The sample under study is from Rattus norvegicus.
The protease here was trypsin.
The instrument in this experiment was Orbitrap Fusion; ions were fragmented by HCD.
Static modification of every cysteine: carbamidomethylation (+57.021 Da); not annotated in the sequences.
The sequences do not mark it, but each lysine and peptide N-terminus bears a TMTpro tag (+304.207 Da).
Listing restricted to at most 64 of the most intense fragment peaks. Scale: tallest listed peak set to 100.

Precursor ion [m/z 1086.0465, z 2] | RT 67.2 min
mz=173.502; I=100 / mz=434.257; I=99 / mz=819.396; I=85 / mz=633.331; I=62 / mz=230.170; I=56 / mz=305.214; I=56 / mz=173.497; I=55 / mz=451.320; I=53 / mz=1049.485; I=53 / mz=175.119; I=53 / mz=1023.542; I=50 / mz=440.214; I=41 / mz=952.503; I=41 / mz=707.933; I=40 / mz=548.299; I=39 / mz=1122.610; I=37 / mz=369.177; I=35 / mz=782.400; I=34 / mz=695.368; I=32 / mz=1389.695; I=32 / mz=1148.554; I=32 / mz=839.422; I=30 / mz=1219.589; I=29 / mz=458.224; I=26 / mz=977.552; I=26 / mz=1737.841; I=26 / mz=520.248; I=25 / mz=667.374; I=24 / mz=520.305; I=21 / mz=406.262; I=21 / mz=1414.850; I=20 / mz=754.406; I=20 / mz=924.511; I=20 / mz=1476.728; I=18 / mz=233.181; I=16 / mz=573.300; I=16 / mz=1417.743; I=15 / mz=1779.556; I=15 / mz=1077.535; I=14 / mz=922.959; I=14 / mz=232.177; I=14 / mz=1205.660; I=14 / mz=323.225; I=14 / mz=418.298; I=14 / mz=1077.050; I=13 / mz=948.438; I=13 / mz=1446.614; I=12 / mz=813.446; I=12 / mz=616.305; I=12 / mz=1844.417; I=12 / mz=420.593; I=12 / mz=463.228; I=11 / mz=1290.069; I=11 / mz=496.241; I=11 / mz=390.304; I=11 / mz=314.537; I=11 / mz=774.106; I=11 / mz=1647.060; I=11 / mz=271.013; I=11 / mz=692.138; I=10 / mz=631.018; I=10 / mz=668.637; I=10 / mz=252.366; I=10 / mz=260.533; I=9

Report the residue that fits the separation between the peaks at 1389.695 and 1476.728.
The gap amounts to 87.033; the matching residue is serine (S) at residue mass 87.032.

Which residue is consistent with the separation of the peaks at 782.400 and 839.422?
Spacing 57.022 -> glycine (G), residue mass 57.021.

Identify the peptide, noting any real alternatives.
1. ENFSGLAVTEGELGSGGSR 99%

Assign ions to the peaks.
{"y1": 175.119, "cleaved tag": 305.214, "a1": 406.262, "b1": 434.257, "y5": 463.228, "y6": 520.248, "a2": 520.305, "b2": 548.299, "y7-NH3": 616.305, "y7": 633.331, "a3": 667.374, "b3": 695.368, "b4": 782.400, "y9": 819.396, "b5": 839.422, "a6": 924.511, "y10": 948.438, "b6": 952.503, "b7": 1023.542, "y11": 1049.485, "parent-H2O++": 1077.050, "parent-NH3++": 1077.535, "b8": 1122.610, "y12": 1148.554, "y13": 1219.589, "y15": 1389.695, "y16": 1476.728, "y18": 1737.841}
Probably co-isolated: SQSFPDVEPQLPQAPAR, charge 2, m/z 1086.07; its peaks: b4 754.406, y9 977.552, y11 1205.660, y13 1417.743